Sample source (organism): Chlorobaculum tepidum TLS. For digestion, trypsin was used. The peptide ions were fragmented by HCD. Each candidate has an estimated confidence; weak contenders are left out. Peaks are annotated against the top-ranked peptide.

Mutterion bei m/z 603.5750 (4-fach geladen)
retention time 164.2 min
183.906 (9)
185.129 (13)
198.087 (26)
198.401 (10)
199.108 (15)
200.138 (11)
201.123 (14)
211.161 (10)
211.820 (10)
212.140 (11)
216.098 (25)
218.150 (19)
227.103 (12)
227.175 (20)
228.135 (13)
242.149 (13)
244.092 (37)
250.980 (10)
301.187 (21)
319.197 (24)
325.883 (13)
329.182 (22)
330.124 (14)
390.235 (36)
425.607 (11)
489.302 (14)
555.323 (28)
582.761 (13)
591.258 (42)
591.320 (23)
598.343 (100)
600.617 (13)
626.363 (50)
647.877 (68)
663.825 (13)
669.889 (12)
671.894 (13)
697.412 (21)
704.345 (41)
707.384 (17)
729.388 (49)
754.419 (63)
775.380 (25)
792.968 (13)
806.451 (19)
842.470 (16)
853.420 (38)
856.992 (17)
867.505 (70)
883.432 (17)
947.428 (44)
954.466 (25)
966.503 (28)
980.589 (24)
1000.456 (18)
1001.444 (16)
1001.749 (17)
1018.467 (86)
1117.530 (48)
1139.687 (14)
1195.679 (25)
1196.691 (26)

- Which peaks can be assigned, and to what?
  y2 (218.15), y3 (319.20), y4 (390.24), y5 (489.30), y6 (626.36), y7 (754.42), y8 (867.51), y9 (980.59), y12 (1195.68), y12²⁺ (598.34), y13²⁺ (647.88), y14²⁺ (697.41), b4 (591.26), b5 (704.35), b6 (775.38), b8 (947.43), b9 (1018.47), b10 (1117.53), y2-H2O (200.14), y2-NH3 (201.12), y3-H2O (301.19), b2-CH4SO (212.14), b8-CH4SO (883.43), b9-CH4SO (954.47), b9-H2O (1000.46), b9-NH3 (1001.44), int LA (185.13), int GSA-H2O (198.09), int GSA (216.10), int LL (227.18), int GAV (228.14), int LQ (242.15), int ADG (244.09), int GSAL (329.18), y12+i (1196.69)

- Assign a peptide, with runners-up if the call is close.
  KM(+15.99)WELADGAVVGSALLQHVATAK
Assignment confidence: 0.99
Alternative assignments: none found
Further peaks fit a co-eluting peptide: HTAPALFDLLSSPPVSR/3 at m/z 603.33, with y5 (555.32), b6 (591.32), y7 (729.39), y8 (842.47), b8 (853.42), b9 (966.50)